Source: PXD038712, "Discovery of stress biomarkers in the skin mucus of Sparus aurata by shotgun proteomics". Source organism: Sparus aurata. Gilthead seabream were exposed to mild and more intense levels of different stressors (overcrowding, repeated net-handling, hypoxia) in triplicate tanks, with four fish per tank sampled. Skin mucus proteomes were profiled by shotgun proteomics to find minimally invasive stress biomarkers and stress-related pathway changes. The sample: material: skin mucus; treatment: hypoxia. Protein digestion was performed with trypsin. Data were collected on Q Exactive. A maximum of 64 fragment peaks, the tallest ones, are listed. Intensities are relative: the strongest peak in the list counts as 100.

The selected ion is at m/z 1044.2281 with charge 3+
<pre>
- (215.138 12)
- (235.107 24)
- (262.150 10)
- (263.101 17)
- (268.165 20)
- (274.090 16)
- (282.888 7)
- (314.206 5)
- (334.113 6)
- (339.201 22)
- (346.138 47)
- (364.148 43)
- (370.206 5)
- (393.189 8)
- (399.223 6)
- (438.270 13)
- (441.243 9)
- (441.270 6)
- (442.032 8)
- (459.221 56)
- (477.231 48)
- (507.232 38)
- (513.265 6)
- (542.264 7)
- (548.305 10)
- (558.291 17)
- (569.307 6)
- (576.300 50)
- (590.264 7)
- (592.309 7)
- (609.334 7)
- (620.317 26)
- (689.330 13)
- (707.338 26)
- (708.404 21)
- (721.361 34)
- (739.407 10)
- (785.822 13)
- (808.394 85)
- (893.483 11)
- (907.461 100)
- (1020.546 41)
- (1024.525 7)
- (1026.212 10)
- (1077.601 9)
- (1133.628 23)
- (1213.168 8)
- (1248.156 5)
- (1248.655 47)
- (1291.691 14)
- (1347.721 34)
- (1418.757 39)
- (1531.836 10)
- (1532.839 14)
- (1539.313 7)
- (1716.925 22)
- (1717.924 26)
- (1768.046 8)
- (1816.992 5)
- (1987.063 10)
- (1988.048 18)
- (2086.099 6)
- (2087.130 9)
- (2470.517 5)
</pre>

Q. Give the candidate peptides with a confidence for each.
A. DFTLVMPAVAVGNVGQLAVDLIVSTLNMSR
Estimated probability: 99%
Could also be: none found

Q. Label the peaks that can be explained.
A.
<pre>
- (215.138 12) int(TL)
- (235.107 24) a2
- (262.150 10) y2
- (263.101 17) b2
- (268.165 20) int(PAV)
- (274.090 16) n/a
- (282.888 7) n/a
- (314.206 5) int(TLV)
- (334.113 6) n/a
- (339.201 22) int(PAVA)
- (346.138 47) b3-H2O
- (364.148 43) b3
- (370.206 5) int(VGNV)
- (393.189 8) y3
- (399.223 6) int(LAVD)
- (438.270 13) int(PAVAV)
- (441.243 9) n/a
- (441.270 6) int(VDLI)
- (442.032 8) n/a
- (459.221 56) b4-H2O
- (477.231 48) b4
- (507.232 38) y4
- (513.265 6) n/a
- (542.264 7) n/a
- (548.305 10) a5
- (558.291 17) b5-H2O
- (569.307 6) n/a
- (576.300 50) b5
- (590.264 7) n/a
- (592.309 7) n/a
- (609.334 7) n/a
- (620.317 26) y5
- (689.330 13) b6-H2O
- (707.338 26) b6
- (708.404 21) n/a
- (721.361 34) y6
- (739.407 10) n/a
- (785.822 13) n/a
- (808.394 85) y7
- (893.483 11) n/a
- (907.461 100) y8
- (1020.546 41) y9
- (1024.525 7) n/a
- (1026.212 10) n/a
- (1077.601 9) n/a
- (1133.628 23) y10
- (1213.168 8) n/a
- (1248.156 5) n/a
- (1248.655 47) y11
- (1291.691 14) n/a
- (1347.721 34) y12
- (1418.757 39) y13
- (1531.836 10) y14
- (1532.839 14) y14 M+1
- (1539.313 7) n/a
- (1716.925 22) y16
- (1717.924 26) y16 M+1
- (1768.046 8) n/a
- (1816.992 5) n/a
- (1987.063 10) y19
- (1988.048 18) n/a
- (2086.099 6) n/a
- (2087.130 9) n/a
- (2470.517 5) n/a
</pre>

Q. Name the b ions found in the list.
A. b2, b3, b4, b5 and b6.

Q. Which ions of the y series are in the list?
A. y2, y3, y4, y5, y6, y7, y8, y9, y10, y11, y12, y13, y14, y16 and y19.